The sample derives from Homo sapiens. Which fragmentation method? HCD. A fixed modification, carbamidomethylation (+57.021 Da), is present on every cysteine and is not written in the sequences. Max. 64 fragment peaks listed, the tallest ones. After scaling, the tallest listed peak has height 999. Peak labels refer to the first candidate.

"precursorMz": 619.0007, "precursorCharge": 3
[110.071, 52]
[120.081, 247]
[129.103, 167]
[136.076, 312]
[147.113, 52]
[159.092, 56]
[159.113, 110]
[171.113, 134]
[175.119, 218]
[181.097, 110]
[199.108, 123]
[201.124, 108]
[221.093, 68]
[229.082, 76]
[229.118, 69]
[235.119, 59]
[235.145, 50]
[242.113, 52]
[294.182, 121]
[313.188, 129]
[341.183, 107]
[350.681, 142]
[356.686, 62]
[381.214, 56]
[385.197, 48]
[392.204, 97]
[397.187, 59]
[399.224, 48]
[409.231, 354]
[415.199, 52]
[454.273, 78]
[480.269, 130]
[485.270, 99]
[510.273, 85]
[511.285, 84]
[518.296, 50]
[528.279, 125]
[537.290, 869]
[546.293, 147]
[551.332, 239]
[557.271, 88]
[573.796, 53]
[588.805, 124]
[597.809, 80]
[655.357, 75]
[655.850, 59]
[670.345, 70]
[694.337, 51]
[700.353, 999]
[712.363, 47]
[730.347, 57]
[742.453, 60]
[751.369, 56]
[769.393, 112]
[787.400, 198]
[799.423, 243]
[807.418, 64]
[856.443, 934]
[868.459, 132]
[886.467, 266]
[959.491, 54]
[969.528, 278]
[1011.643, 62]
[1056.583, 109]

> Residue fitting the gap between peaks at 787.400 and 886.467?
Peak-to-peak difference 99.067; matches valine (V), residue mass 99.068.

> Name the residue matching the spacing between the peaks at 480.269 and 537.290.
The two peaks differ by 57.021; this matches glycine (G), residue mass 57.021.

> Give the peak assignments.
175.12: y(1)
409.23: y(3)
480.27: y(4)
537.29: y(5)
700.35: y(6)
350.68: y(6)++
799.42: y(7)
856.44: y(8)
969.53: y(9)
485.27: y(9)++
655.36: y(13)++
199.11: b(2)
399.22: b(4)
546.29: b(5)
787.40: b(8)
886.47: b(9)
1056.58: b(11)
392.20: y(3)-NH3
181.10: b(2)-H2O
294.18: b(3)-H2O
381.21: b(4)-H2O
528.28: b(5)-H2O
712.36: b(7)-H2O
769.39: b(8)-H2O
868.46: b(9)-H2O
171.11: a(2)
518.30: a(5)
201.12: internal LS
221.09: internal YG
235.12: internal PH
242.11: internal PSG
341.18: internal PSGV
511.29: internal PSGVIG
110.07: imm. H
120.08: imm. F
136.08: imm. Y

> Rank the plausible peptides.
PTLSFPSGVIGVYGAPHR
Confidence: confident